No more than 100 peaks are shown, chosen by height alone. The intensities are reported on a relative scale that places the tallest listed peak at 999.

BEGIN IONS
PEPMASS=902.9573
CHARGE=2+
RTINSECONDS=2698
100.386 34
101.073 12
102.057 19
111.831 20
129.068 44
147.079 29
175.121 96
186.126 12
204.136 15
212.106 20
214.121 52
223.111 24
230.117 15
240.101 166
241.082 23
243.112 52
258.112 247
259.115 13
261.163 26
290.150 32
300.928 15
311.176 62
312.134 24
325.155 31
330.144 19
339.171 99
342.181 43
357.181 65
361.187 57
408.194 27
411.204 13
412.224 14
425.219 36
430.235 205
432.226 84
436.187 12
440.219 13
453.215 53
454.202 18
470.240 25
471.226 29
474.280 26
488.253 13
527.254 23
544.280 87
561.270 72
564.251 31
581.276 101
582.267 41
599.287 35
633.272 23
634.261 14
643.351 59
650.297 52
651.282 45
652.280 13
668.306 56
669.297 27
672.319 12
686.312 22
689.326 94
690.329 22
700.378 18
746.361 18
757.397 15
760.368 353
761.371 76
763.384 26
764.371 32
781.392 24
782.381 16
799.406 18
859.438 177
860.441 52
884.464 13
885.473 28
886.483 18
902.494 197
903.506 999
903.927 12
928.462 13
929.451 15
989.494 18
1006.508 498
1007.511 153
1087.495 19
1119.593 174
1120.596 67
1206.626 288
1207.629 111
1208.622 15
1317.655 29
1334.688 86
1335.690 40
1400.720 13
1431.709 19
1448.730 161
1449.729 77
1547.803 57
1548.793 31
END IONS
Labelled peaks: 101.073 [imm. Q] | 102.057 [a1] | 175.121 [y1] | 186.126 [internal-VN-CO] | 214.121 [internal-VN] | 230.117 [a2] | 240.101 [b2-H2O] | 241.082 [b2-NH3] | 243.112 [internal-NQ] | 258.112 [b2] | 259.115 [b2 iso1] | 261.163 [internal-IF] | 290.150 [y2] | 312.134 [internal-NQS-H2O] | 330.144 [internal-NQS] | 339.171 [b3-H2O] | 342.181 [internal-QVN] | 357.181 [b3] | 361.187 [y3] | 432.226 [y4] | 453.215 [b4-H2O] | 454.202 [b4-NH3] | 470.240 [internal-QVNQ] | 471.226 [b4] | 561.270 [y5] | 581.276 [b5-H2O] | 599.287 [b5] | 668.306 [b6-H2O] | 669.297 [b6-NH3] | 689.326 [y6] | 690.329 [y6 iso1] | 760.368 [y7] | 761.371 [y7 iso1] | 781.392 [b7-H2O] | 782.381 [b7-NH3] | 799.406 [b7] | 859.438 [y8] | 860.441 [y8 iso1] | 928.462 [b8-H2O] | 929.451 [b8-NH3] | 1006.508 [y9] | 1007.511 [y9 iso1] | 1119.593 [y10] | 1120.596 [y10 iso1] | 1206.626 [y11] | 1207.629 [y11 iso1] | 1208.622 [y11 iso2] | 1317.655 [y12-NH3] | 1334.688 [y12] | 1335.690 [y12 iso1] | 1431.709 [y13-NH3] | 1448.730 [y13] | 1449.729 [y13 iso1] | 1547.803 [y14]
Possible identities:
- EQVNQSIFVAQEAADR, almost certain
PTMs: none | Calculated mass: 1803.8751 Da | Share of listed intensity explained: 62% | Backbone bonds with an ion: 14 of 15 | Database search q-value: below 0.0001

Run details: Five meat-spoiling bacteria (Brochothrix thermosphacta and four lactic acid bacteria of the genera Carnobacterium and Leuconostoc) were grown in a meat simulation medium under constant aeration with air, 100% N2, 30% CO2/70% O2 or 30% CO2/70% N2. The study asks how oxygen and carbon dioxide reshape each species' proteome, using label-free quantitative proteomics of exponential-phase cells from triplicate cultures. Experimental condition: material: bacterial cells; medium: meat simulation medium; time: exponential growth phase. Digestion of the proteins employed trypsin. Mass spectrometer Q Exactive HF-X, fragmentation HCD.